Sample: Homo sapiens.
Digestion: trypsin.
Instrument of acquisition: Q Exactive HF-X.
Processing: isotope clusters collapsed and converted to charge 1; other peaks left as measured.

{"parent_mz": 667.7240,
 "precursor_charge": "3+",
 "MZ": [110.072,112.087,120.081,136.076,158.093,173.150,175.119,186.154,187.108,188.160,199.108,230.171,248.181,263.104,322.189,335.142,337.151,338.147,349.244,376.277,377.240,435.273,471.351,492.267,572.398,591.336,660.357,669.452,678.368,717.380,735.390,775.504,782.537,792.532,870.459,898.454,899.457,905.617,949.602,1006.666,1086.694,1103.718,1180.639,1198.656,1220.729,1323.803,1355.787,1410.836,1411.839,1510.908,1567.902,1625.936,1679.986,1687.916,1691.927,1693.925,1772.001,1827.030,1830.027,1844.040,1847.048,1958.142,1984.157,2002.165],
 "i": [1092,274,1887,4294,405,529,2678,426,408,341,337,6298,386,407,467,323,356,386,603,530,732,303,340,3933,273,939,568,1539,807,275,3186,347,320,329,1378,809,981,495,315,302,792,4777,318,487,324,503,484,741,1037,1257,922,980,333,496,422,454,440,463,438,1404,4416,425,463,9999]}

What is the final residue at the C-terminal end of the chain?
That is arginine (R).

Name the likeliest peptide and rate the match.
[TMT6plex]-FDVSGYPTLK[TMT6plex]IFR
Confidence: confident

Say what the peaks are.
112.087,imm R-NH3
120.081,imm F
136.076,imm Y
158.093,y1-NH3
175.119,y1
187.108,internal VS
199.108,internal PT
230.171,whole tag
322.189,y2
349.244,a1
377.240,b1
435.273,y3
471.351,internal LK[TMT6plex]
492.267,b2
572.398,internal TLK[TMT6plex]
591.336,b3
660.357,b4-H2O
669.452,internal PTLK[TMT6plex]
678.368,b4
717.380,b5-H2O
735.390,b5
775.504,y4-NH3
782.537,internal PTLK[TMT6plex]I
792.532,y4
870.459,a6
898.454,b6
905.617,y5
1006.666,y6
1086.694,y7-NH3
1103.718,y7
1323.803,y9
1410.836,y10
1411.839,y10 M+1
1679.986,b11

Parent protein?
Protein disulfide-isomerase A4 (PDIA4, P13667), residues 247 to 259.

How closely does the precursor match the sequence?
Since the calculated m/z is 667.7240, the error works out to 0.0 ppm.